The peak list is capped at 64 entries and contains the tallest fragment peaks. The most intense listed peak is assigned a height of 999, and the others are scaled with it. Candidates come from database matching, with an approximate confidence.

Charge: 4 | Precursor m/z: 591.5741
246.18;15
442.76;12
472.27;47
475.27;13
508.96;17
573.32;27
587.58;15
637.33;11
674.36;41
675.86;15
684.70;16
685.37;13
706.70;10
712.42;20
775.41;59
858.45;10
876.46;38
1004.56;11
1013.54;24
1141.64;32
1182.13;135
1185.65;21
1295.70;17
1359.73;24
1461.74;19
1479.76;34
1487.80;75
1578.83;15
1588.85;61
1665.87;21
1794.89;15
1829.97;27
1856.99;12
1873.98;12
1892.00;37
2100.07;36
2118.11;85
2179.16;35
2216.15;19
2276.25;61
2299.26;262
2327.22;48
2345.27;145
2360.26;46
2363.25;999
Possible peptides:
1. SPKKKESVEKAM[Oxidation]KTTTTPEVK | very high, 99%
Mods: oxidation on M12; Molecular formula: C101H179N27O35S; Theoretical neutral mass: 2362.2778 Da; Mass error: -4.4 ppm; Bond coverage: 15 of 20; Neutral mass: 2362.267 Da; Stretches of unproven order: A11-M12, P18-E19, V20-K21
Peak identities:
mz,ion
246.18,y2
442.76,b8++
472.27,y4
475.27,int. KAM[Oxidation]K
573.32,y5
674.36,y6
675.86,y12++
706.70,b19+++
775.41,y7
858.45,y8-H2O
876.46,y8
1004.56,y9
1013.54,b9
1141.64,b10
1182.13,precursor++
1359.73,b12
1461.74,y13-H2O
1479.76,y13
1487.80,b13
1578.83,y14
1588.85,b14
1665.87,y15
1794.89,y16
1873.98,b17-H2O
1892.00,b17
2100.07,b19-H2O
2118.11,b19
2179.16,y19
2276.25,y20
2363.25,precursor

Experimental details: Organism: Rattus norvegicus. The sample: material: striatal slice releasate; extract: C18 microbead capture. The peptides were not produced by a protease digestion step. Instrument: timsTOF Pro 2.